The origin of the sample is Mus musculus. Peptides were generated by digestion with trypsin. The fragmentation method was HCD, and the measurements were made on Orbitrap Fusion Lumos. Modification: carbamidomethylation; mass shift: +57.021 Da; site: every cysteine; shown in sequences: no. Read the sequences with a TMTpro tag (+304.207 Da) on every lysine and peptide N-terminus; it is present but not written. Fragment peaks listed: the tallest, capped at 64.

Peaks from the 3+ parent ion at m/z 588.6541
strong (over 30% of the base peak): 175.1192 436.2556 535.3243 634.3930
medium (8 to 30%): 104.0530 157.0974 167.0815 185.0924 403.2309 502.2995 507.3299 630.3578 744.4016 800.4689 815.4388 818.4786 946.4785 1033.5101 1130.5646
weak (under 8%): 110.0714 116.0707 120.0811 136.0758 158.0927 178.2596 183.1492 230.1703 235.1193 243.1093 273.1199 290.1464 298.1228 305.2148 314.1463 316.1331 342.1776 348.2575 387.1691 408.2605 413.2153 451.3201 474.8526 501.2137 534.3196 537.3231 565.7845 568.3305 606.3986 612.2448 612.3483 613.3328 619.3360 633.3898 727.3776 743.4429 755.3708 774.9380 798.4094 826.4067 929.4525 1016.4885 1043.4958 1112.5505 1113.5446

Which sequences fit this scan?
MVVPSMANQVIDR
Match probability: 99%
Close rivals: -

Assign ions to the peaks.
104.0530 immonium M; 157.0974 internal PS-CO; 158.0927 y1-NH3; 167.0815 internal PS-H2O; 175.1192 y1; 185.0924 internal PS; 243.1093 internal NQ; 273.1199 y2-NH3; 290.1464 y2; 298.1228 internal PSM-H2O; 305.2148 intact tag; 314.1463 internal ANQ; 316.1331 internal PSM; 342.1776 internal NQV; 387.1691 internal PSMA; 403.2309 y3; 408.2605 a1; 413.2153 internal ANQV; 436.2556 b1; 501.2137 internal PSMAN; 502.2995 y4; 507.3299 a2; 535.3243 b2; 565.7845 y10++; 606.3986 a3; 612.3483 y5-H2O; 613.3328 y5-NH3; 630.3578 y5; 634.3930 b3; 727.3776 y6-NH3; 744.4016 y6; 798.4094 y7-NH3; 800.4689 b5-H2O; 815.4388 y7; 818.4786 b5; 929.4525 y8-NH3; 946.4785 y8; 1016.4885 y9-NH3; 1033.5101 y9; 1112.5505 y10-H2O; 1113.5446 y10-NH3; 1130.5646 y10

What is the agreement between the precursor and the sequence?
The theoretical m/z is 588.6538, which gives an error of +0.6 ppm.

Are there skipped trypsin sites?
Zero missed sites.

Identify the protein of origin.
Acyl-Coenzyme A dehydrogenase family, member 12 (Acad12, D3Z7X0), residues 489 to 501.

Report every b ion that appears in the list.
b1, b2, b3 and b5.